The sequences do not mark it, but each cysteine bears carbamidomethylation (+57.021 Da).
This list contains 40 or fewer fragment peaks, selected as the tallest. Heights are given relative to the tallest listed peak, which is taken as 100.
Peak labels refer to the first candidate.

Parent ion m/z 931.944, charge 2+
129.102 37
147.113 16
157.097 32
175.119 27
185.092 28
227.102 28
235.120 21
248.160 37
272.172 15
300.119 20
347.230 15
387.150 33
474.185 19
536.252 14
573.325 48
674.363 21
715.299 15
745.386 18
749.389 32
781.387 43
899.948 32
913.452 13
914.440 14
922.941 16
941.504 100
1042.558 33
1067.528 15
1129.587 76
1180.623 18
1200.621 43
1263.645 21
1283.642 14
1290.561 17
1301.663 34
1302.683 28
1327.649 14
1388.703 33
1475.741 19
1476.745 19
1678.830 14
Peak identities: y1 at 147.11, y2 at 248.16, y3 at 347.23, y5 at 573.33, y6 at 674.36, y9 at 1067.53, y10 at 1180.62, y11 at 1327.65, y13++ at 781.39, b5 at 536.25, b11 at 1290.56, y1-H2O at 129.10, y11-CH4SO at 1263.65, y13-CH4SO++ at 749.39, precursor-CH4SO++ at 899.95, precursor-H2O++ at 922.94
Suggested sequence: ATEPHM[Oxidation]LETYTPEVTK, probability 0.99
PTMs: oxidation on M6
Elemental formula: C81H127N19O29S
Calculated mass: 1861.8768 Da
Neutral mass: 1861.873 Da
Probable second peptide in the scan: SPSDSSTASTPVAEQIER, charge 2, m/z 931.44; its peaks: y1 at 175.12, b2 at 185.09, b4 at 387.15, b5 at 474.19, y6 at 745.39, y8 at 941.50, y9 at 1042.56, y10 at 1129.59, y11 at 1200.62, y13 at 1388.70, y14 at 1475.74

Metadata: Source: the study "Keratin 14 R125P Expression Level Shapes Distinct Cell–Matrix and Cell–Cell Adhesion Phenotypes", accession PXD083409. Taxonomy: Homo sapiens. Sample conditions: material: integrin adhesion complexes from keratinocytes; time: 72 h culture; extract: DTBP-crosslinked integrin adhesion complex isolation, in-gel trypsin digestion. The protein sample was treated with trypsin for digestion. What were the spectra measured on? Q Exactive HF.